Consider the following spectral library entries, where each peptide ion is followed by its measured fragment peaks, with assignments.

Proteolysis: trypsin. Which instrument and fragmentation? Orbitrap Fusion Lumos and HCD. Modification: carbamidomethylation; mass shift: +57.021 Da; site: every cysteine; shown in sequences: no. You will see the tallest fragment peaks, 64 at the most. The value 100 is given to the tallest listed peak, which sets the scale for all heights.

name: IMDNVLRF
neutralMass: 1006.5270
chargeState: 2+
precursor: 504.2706
mz: [84.045, 84.081, 86.097, 87.056, 98.097, 101.071, 102.055, 104.053, 110.072, 116.071, 120.081, 126.092, 129.103, 130.050, 130.087, 136.076, 143.118, 147.077, 147.113, 148.738, 149.045, 157.134, 159.092, 166.087, 169.134, 171.114, 173.129, 175.120, 177.103, 183.150, 185.129, 185.165, 187.145, 197.129, 199.181, 200.104, 200.140, 201.124, 204.135, 215.140, 217.138, 226.119, 229.119, 233.166, 245.133, 246.134, 288.204, 314.676, 322.188, 329.147, 400.986, 418.997, 435.273, 502.303, 531.291, 534.340, 535.254, 628.344, 648.386, 691.837, 741.369, 763.412, 777.379, 894.452]
ab: [11, 11, 100, 3, 2, 4, 7, 8, 4, 3, 26, 2, 20, 2, 4, 17, 7, 3, 6, 2, 2, 4, 3, 2, 23, 2, 3, 6, 3, 2, 3, 3, 2, 2, 5, 2, 2, 5, 3, 3, 28, 2, 2, 3, 4, 4, 8, 5, 3, 3, 4, 5, 7, 4, 2, 3, 2, 11, 9, 2, 2, 32, 2, 13]
label: [null, null, "imm L/I", "imm N", null, null, null, "imm M", null, null, "imm F", null, null, null, null, null, null, null, null, null, null, null, null, "y1", null, null, null, null, null, null, null, null, null, null, null, null, null, null, null, null, "a2", null, null, null, "b2", null, null, null, "y2", "int(DNV)", null, null, "y3", null, null, "y4", null, null, "y5", null, null, "y6", null, "y7"]
Probability: 0.99

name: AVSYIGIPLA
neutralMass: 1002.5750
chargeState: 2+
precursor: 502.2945
mz: [84.045, 84.081, 86.097, 87.044, 89.060, 90.055, 102.055, 110.072, 120.081, 129.103, 130.066, 133.086, 136.076, 143.118, 147.113, 157.134, 159.092, 170.061, 171.113, 173.129, 173.450, 175.120, 183.150, 186.124, 201.124, 203.140, 211.145, 213.088, 223.109, 230.130, 240.135, 242.151, 249.161, 251.104, 258.125, 258.146, 268.167, 299.063, 300.193, 364.188, 375.204, 385.257, 393.215, 403.199, 421.210, 435.226, 474.236, 492.247, 492.775, 506.299, 516.283, 518.267, 534.294, 573.305, 587.320, 591.315, 605.331, 631.352, 676.410, 686.389, 704.399, 744.449, 789.500, 815.487]
ab: [6, 7, 72, 3, 4, 10, 4, 4, 21, 13, 4, 3, 19, 71, 7, 6, 13, 8, 26, 3, 5, 7, 43, 8, 4, 12, 42, 4, 5, 4, 7, 3, 3, 6, 3, 10, 4, 4, 100, 6, 4, 3, 5, 21, 17, 3, 7, 5, 4, 8, 9, 4, 10, 7, 10, 15, 6, 6, 7, 9, 11, 7, 4, 5]
label: [null, null, "imm L/I", null, null, "y1", null, null, null, null, null, null, "imm Y", "a2", null, null, null, null, "b2", null, null, null, "int(IP-CO)", null, null, "y2", "int(IP)", null, "int(SY-CO)", null, "b3-H2O", null, null, "int(SY)", null, "b3", "int(GIP)", null, "y3", "int(SYI)", null, null, "a4", "b4-H2O", "b4", null, null, null, null, "a5", "b5-H2O", null, "b5", "b6-H2O", null, "b6", null, null, "a7", "b7-H2O", "b7", null, null, null]
Probability: 0.99

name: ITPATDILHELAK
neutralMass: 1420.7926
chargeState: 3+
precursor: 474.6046
mz: [102.055, 104.053, 110.072, 120.081, 129.103, 130.087, 136.076, 141.103, 142.123, 147.113, 152.107, 157.134, 169.098, 169.134, 173.129, 185.165, 187.145, 197.129, 199.181, 201.124, 213.160, 215.140, 218.151, 221.085, 229.119, 233.166, 237.091, 251.103, 270.146, 275.209, 295.104, 299.172, 312.156, 331.235, 342.203, 369.123, 385.173, 403.229, 422.278, 439.226, 460.279, 487.791, 498.257, 520.294, 553.314, 555.813, 561.315, 595.333, 597.337, 604.339, 606.399, 609.825, 618.337, 648.373, 659.353, 675.379, 710.420, 718.393, 790.392, 823.506, 893.474, 938.531, 1039.579, 1110.616]
ab: [13, 19, 16, 47, 77, 27, 25, 42, 45, 49, 12, 9, 38, 8, 23, 51, 100, 18, 8, 32, 22, 77, 15, 8, 21, 9, 9, 11, 13, 11, 9, 8, 11, 11, 19, 11, 26, 81, 10, 16, 14, 9, 13, 25, 8, 27, 10, 22, 30, 76, 8, 14, 30, 8, 9, 8, 21, 20, 9, 10, 9, 17, 29, 14]
label: ["imm E", null, "imm H", null, "y1-H2O", "y1-NH3", null, "int(PA-CO)", null, "y1", null, null, "int(PA)", null, null, null, "a2", "b2-H2O", null, "y2-NH3", null, "b2", "y2", null, "int(DI)", null, null, null, "int(TPA)", null, null, "y5²⁺", null, "y3", "int(DIL)", null, "int(PATD)", "y11³⁺", null, null, "y4", null, "int(PATDI)", "y9²⁺", null, "y10²⁺", null, "y11-H2O²⁺", "y5", "y11²⁺", null, null, null, null, null, null, "y6", null, null, "y7", null, "y8", "y9", "y10"]
Probability: 0.99

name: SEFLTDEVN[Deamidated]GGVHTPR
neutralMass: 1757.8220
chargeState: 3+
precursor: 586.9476
mz: [120.081, 129.103, 131.118, 136.076, 147.113, 157.134, 169.061, 171.077, 175.120, 185.165, 186.088, 189.088, 199.181, 201.124, 217.083, 225.124, 233.166, 234.125, 242.151, 245.078, 249.124, 261.161, 262.120, 272.125, 272.173, 277.119, 279.135, 299.173, 311.140, 331.142, 346.126, 349.152, 355.236, 364.152, 373.221, 402.179, 419.714, 468.569, 469.246, 500.285, 510.280, 533.770, 581.294, 584.379, 591.285, 632.802, 641.807, 694.379, 698.350, 702.349, 708.412, 720.370, 723.392, 758.891, 760.417, 771.883, 772.384, 791.408, 838.420, 873.506, 894.460, 904.491, 937.488, 986.591]
ab: [66, 27, 8, 43, 9, 8, 10, 13, 10, 10, 22, 43, 10, 13, 70, 11, 28, 21, 55, 10, 11, 12, 31, 23, 17, 8, 9, 13, 14, 14, 21, 8, 9, 37, 11, 12, 15, 12, 13, 12, 11, 9, 9, 16, 16, 11, 47, 10, 16, 100, 8, 36, 15, 55, 24, 11, 15, 36, 51, 14, 11, 20, 13, 12]
label: ["imm F", null, null, null, null, null, null, null, "y1", null, null, "a2", null, null, "b2", null, null, null, null, null, null, null, null, "int(VN[Deamidated]G)", "y2", null, null, null, null, null, "int(TDE)", null, null, "b3", "y3", null, "y8²⁺", null, "y9²⁺", null, "y4", "y10²⁺", null, null, "y11²⁺", "y12-H2O²⁺", "y12²⁺", null, "y13²⁺", null, null, null, "y7", null, null, "y14²⁺", "y14²⁺ iso1", null, "y8", null, null, null, "y9", null]
Probability: 0.99